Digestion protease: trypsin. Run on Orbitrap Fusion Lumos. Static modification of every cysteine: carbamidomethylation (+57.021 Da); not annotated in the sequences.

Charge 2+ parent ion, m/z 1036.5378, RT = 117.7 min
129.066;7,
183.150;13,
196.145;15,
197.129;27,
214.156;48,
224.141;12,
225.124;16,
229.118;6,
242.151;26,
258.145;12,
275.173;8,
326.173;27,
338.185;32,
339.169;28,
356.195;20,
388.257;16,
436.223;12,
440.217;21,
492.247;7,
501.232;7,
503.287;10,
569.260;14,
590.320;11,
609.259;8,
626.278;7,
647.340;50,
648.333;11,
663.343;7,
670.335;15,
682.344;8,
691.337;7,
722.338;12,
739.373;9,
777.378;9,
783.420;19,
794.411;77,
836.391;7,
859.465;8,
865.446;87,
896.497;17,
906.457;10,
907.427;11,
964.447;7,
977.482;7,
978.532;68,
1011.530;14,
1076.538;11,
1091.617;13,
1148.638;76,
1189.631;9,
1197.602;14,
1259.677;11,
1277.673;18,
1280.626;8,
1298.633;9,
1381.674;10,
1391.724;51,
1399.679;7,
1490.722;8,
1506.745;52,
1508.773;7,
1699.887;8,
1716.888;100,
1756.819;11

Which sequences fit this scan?
QINPLDNEGLLAFGSDLQK (99%)

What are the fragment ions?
[(214.156, "a(2)"), (224.141, "b(2)-H2O"), (225.124, "b(2)-NH3"), (229.118, "internal-LD"), (242.151, "b(2)"), (258.145, "y(2)-NH3"), (275.173, "y(2)"), (326.173, "internal-PLD"), (338.185, "b(3)-H2O"), (339.169, "b(3)-NH3"), (356.195, "b(3)"), (388.257, "y(3)"), (436.223, "b(4)-NH3"), (440.217, "internal-NPLD"), (503.287, "y(4)"), (569.260, "internal-PLDNE"), (590.320, "y(5)"), (626.278, "internal-PLDNEG"), (647.340, "y(6)"), (663.343, "b(6)-H2O"), (794.411, "y(7)"), (865.446, "y(8)"), (907.427, "b(8)-NH3"), (964.447, "b(9)-NH3"), (978.532, "y(9)"), (1076.538, "b(10)-H2O"), (1091.617, "y(10)"), (1148.638, "y(11)"), (1189.631, "b(11)-H2O"), (1259.677, "y(12)-H2O"), (1277.673, "y(12)"), (1391.724, "y(13)"), (1506.745, "y(14)"), (1716.888, "y(16)")]

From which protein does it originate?
TelA-like protein SAV1406 (SAV1406, P60107), residues 46 to 64.

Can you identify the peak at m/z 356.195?
The peak at m/z 356.195 comes from b(3), that is, the first 3 residues (QIN), charge 1+.

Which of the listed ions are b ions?
b2 and b3.